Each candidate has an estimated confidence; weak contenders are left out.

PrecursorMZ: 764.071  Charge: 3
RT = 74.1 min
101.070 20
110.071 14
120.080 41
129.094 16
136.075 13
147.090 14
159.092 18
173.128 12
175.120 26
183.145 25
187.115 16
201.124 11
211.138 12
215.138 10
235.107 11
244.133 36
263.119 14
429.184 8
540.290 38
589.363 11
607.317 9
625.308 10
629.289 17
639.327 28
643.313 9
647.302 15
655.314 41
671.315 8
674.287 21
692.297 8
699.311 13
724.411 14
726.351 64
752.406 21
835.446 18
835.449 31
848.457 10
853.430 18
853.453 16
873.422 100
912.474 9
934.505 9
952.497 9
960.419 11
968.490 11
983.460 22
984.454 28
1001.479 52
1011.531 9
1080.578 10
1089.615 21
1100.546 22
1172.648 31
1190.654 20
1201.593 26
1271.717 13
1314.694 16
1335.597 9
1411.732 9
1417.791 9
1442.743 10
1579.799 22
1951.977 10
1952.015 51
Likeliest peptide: [Gln->pyro-Glu]-QLLPIYHQITVQFADLHDR
Match probability: 99%
Mods: cyclisation to pyroglutamate on the N-terminus | Theoretical neutral mass: 2289.1906 Da | Bonds covered: 11 of 18 | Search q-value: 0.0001 | Order not fixed by the main ion series: Q1-Y6, L16-D18
Fragment matches: imm(Q) (101.070), imm(H) (110.071), imm(F) (120.080), imm(Y) (136.075), internal TV-28 (173.128), y1 (175.120), internal TV (201.124), internal IT (215.138), y4 (540.290), internal PIYHQ (639.327), y5 (655.314), y6 (726.351), internal PIYHQI (752.406), b7 (848.457), y7 (873.422), y16-17^2 (968.490), y8-18 (983.460), y8-17 (984.454), y8 (1001.479), b9 (1089.615), y9 (1100.546), b10-18 (1172.648), b10 (1190.654), y10 (1201.593), b11-18 (1271.717), y11 (1314.694), b12 (1417.791), y12 (1442.743), y13 (1579.799)

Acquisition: The proteins had been digested by trypsin.